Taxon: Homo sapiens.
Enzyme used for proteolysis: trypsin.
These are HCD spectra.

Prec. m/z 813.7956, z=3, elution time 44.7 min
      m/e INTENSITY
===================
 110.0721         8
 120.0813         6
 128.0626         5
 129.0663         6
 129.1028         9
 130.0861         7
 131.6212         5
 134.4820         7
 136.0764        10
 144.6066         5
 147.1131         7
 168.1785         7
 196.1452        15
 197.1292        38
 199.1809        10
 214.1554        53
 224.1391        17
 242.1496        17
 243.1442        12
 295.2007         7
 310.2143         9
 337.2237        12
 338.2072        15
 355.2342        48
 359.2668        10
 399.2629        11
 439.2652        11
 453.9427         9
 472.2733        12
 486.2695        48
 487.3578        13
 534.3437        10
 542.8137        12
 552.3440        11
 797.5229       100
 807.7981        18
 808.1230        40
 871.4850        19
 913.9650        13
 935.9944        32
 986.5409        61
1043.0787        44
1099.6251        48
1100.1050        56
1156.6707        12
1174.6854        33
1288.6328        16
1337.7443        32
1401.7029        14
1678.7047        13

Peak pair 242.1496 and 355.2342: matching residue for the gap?
The spacing of 113.0846 matches leucine or isoleucine (L/I), whose residue mass is 113.0841.

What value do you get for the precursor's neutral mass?
M = (m/z − 1.00728) × 3 = 2438.365 Da.

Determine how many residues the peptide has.
21 residues.

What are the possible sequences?
1. QLLLTEGPHLYYVDPVNKVLK - secure, 99%

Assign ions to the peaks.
[(110.0721, "imm(H)"), (129.1028, "y1-H2O"), (130.0861, "y1-NH3"), (136.0764, "imm(Y)"), (147.1131, "y1"), (197.1292, "internal-PV"), (214.1554, "a2"), (224.1391, "b2-H2O"), (242.1496, "b2"), (243.1442, "internal-NK"), (337.2237, "b3-H2O"), (338.2072, "b3-NH3"), (355.2342, "b3"), (359.2668, "y3"), (399.2629, "y7(2+)"), (439.2652, "internal-PVNK"), (486.2695, "b9-H2O(2+)"), (487.3578, "y4"), (542.8137, "b10-H2O(2+)"), (552.3440, "b5-NH3"), (797.5229, "y7"), (807.7981, "p-H2O(3+)"), (808.1230, "p-NH3(3+)"), (871.4850, "y15(2+)"), (935.9944, "y16(2+)"), (986.5409, "y17(2+)"), (1043.0787, "y18(2+)"), (1099.6251, "y19(2+)"), (1156.6707, "y10-H2O"), (1174.6854, "y10"), (1337.7443, "y11")]